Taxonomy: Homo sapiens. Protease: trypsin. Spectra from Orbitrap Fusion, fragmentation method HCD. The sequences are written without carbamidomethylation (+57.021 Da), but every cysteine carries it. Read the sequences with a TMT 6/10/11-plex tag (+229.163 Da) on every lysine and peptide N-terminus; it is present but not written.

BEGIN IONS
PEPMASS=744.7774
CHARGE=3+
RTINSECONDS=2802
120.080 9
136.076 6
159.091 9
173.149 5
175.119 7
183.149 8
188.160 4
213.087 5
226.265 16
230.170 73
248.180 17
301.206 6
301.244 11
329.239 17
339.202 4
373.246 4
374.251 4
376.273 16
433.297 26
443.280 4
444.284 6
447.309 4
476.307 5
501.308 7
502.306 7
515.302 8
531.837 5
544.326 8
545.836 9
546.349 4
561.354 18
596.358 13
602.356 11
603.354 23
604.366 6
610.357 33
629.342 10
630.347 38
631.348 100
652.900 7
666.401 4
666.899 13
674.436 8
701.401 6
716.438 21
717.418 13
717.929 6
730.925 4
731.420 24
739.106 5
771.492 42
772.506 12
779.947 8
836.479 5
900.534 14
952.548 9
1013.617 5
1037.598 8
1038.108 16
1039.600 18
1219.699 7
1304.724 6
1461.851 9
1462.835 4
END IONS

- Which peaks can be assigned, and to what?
  - y1 +K, 376.27
- y2 +G, 433.30
- y3 +Q, 561.35
- y4 +L, 674.44
- y5 +P, 771.49
- y6 +E, 900.53
- y7 +I, 1013.62
- y12(2+), 952.55
- b1 +V, 329.24
- b2 +F, 476.31
- b3 +Q, 604.37
- b5(2+) +KE, 545.84
- b6 +E, 1219.70
- b6(2+), 610.36
- b7(2+) +I, 666.90
- b8(2+) +E, 731.42
- b9(2+) +P, 779.95
- y3-NH3, 544.33
- a1, 301.24
- precursor-NH3(3+), 739.11
- int PLQ, 339.20
- immonium F, 120.08
- intact tag, 230.17

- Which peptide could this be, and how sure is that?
  1. VFQKEEIEPLQGK (0.99)

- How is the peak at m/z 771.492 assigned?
  You are looking at y5 at m/z 771.492, which corresponds to the last 5 residues (PLQGK), charge 1+.